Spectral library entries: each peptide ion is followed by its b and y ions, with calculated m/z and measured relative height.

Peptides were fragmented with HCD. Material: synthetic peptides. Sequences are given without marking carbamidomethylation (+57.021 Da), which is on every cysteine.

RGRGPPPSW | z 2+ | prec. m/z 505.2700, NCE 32
* 205.097,489 <y1>
* 292.129,138 <y2>
* 311.183,525 <b6 2+>
* 359.709,168 <b7 2+>
* 370.231,158 <b3>
* 389.182,271 <y3>
* 403.225,521 <b8 2+>
* 427.252,271 <b4>
* 486.235,1000 <y4>
* 583.287,616 <y5>
* 853.432,252 <y8>

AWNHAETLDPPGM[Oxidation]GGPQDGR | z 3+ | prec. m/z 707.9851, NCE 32
* 175.119,31 <y1>
* 232.140,382 <y2>
* 238.117,14 <y4 2+>
* 258.124,29 <b2>
* 286.643,27 <y5 2+>
* 347.167,63 <y3>
* 417.182,16 <y8 2+>
* 462.222,211 <b8 2+>
* 475.226,20 <y4>
* 494.219,306 <y10 2+>
* 509.226,112 <b4>
* 519.736,28 <b9 2+>
* 542.746,1000 <y11 2+>
* 568.262,13 <b10 2+>
* 572.279,98 <y5>
* 580.263,176 <b5>
* 629.300,80 <y6>
* 686.322,286 <y7>
* 709.305,178 <b6>
* 810.353,144 <b7>
* 833.357,47 <y8>
* 888.394,19 <b17 2+>
* 890.378,144 <y9>
* 923.437,362 <b8>
* 987.431,267 <y10>
* 1038.464,591 <b9>
* 1084.484,82 <y11>
* 1135.517,17 <b10>

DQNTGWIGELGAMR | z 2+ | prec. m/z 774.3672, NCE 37
* 175.119,215 <y1>
* 244.093,369 <b2>
* 306.159,61 <y2>
* 358.136,77 <b3>
* 377.197,32 <y3>
* 434.218,183 <y4>
* 459.183,66 <b4>
* 547.302,325 <y5>
* 676.345,75 <y6>
* 702.284,26 <b6>
* 733.366,1000 <y7>
* 846.450,714 <y8>
* 1032.530,300 <y9>
* 1089.551,578 <y10>
* 1190.599,225 <y11>
* 1304.642,199 <y12>

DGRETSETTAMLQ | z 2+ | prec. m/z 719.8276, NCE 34
* 147.076,1000 <y1>
* 260.160,407 <y2>
* 388.164,35 <b7 2+>
* 391.201,34 <y3>
* 458.199,51 <b4>
* 559.247,31 <b5>
* 646.279,21 <b6>
* 775.322,121 <b7>
* 876.369,55 <b8>
* 977.417,80 <b9>
* 1048.454,378 <b10>
* 1179.495,363 <b11>
* 1292.579,84 <b12>

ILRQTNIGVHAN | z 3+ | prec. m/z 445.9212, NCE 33
* 133.061,260 <y1>
* 192.142,8 <b3 2+>
* 204.098,119 <y2>
* 227.175,94 <b2>
* 249.127,21 <y5 2+>
* 256.171,34 <b4 2+>
* 305.669,47 <y6 2+>
* 306.695,38 <b5 2+>
* 341.157,882 <y3>
* 363.716,98 <b6 2+>
* 383.277,125 <b3>
* 420.259,23 <b7 2+>
* 440.225,140 <y4>
* 497.247,1000 <y5>
* 511.335,98 <b4>
* 555.294,202 <y10 2+>
* 610.331,208 <y6>
* 611.836,259 <y11 2+>
* 612.383,234 <b5>
* 724.374,51 <y7>
* 726.426,896 <b6>
* 896.531,14 <b8>
* 995.600,30 <b9>

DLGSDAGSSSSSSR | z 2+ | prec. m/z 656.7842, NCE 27
* 229.118,331 <b2>
* 286.140,123 <b3>
* 349.183,79 <y3>
* 373.172,156 <b4>
* 523.247,158 <y5>
* 542.729,189 <y12 2+>
* 559.236,141 <b6>
* 610.279,299 <y6>
* 616.257,99 <b7>
* 697.311,293 <y7>
* 754.333,1000 <y8>
* 825.370,401 <y9>
* 940.397,384 <y10>
* 1027.429,172 <y11>
* 1084.450,648 <y12>

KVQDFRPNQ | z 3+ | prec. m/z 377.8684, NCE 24
* 147.076,348 <y1>
* 228.171,72 <b2>
* 356.229,55 <b3>
* 358.172,52 <y3>
* 387.716,536 <b6 2+>
* 436.243,306 <b7 2+>
* 471.256,288 <b4>
* 493.264,1000 <b8 2+>
* 514.273,32 <y4>

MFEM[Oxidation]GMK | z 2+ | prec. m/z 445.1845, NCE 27
* 147.113,187 <y1>
* 279.116,93 <b2>
* 335.175,64 <y3>
* 379.664,81 <y6 2+>
* 482.210,109 <y4>
* 611.253,542 <y5>
* 758.321,1000 <y6>